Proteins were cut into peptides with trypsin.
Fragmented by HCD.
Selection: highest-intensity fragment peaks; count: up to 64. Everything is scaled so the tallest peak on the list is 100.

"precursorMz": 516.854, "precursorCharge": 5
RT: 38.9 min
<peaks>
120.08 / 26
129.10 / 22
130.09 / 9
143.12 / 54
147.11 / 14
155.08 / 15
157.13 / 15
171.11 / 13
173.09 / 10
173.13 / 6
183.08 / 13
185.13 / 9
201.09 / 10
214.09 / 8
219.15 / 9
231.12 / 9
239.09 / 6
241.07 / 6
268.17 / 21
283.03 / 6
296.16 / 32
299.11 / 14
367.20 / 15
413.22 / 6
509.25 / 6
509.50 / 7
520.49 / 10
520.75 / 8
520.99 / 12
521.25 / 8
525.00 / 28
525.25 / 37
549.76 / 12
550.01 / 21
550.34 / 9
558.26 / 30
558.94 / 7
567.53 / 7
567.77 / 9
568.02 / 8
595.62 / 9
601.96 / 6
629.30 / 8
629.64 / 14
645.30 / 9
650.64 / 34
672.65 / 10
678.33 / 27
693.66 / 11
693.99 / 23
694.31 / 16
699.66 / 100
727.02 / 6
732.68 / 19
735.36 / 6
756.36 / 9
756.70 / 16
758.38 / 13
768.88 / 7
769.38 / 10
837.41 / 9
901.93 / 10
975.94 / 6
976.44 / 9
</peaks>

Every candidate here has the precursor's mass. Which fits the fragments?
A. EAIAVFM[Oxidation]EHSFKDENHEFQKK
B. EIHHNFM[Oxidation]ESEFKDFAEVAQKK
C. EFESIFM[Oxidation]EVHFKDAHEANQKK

A, that is, EAIAVFM[Oxidation]EHSFKDENHEFQKK.

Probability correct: 0.99
Labelled peaks:
120.08 Imm-F
129.10 y1-H2O
130.09 y1-NH3
147.11 y1
173.09 a2
183.08 b2-H2O
201.09 b2
296.16 b3-H2O
367.20 b4-H2O
550.34 y4
650.64 y15 3+
699.66 y16 3+
732.68 y17 3+
756.36 y18 3+
756.70 y18 3+ isotope
768.88 y12 2+
769.38 y12 2+ isotope
837.41 y13 2+
901.93 y14 2+